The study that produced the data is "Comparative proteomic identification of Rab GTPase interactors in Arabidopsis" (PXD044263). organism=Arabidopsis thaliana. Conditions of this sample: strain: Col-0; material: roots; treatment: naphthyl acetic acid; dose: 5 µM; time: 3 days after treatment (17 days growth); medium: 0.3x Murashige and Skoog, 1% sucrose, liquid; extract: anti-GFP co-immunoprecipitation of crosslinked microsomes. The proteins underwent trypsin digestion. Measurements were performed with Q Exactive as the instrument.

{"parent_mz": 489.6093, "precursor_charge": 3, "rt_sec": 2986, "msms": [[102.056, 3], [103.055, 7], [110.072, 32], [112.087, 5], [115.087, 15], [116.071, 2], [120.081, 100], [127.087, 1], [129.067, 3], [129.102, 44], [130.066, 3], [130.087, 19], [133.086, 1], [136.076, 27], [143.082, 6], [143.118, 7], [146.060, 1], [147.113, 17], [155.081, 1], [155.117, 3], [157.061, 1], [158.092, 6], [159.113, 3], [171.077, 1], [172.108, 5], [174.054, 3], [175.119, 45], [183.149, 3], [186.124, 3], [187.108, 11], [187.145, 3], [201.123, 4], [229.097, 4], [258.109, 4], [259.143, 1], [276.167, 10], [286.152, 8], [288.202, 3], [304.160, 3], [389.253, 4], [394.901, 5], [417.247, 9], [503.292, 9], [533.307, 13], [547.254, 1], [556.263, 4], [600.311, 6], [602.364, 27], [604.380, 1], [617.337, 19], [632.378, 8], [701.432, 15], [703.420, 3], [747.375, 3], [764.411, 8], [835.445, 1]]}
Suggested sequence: KYLGAVAFNNITR
Confidence: 0.99
Molecular formula: C67H107N19O18
Precursor error: +1.3 ppm
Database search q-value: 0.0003
Observed mass: 1465.806 Da
Residues whose order the peaks leave open: K1-A5
Annotated peaks:
* 112.087 = Imm-R-17
* 120.081 = Imm-F
* 129.067 = int(GA)
* 136.076 = Imm-Y
* 158.092 = y1-17
* 175.119 = y1
* 186.124 = y3-18^2
* 259.143 = y2-17
* 276.167 = y2
* 389.253 = y3
* 503.292 = y4
* 533.307 = b5
* 600.311 = y5-17
* 604.380 = a6
* 617.337 = y5
* 632.378 = b6
* 703.420 = b7
* 747.375 = y6-17
* 764.411 = y6
* 835.445 = y7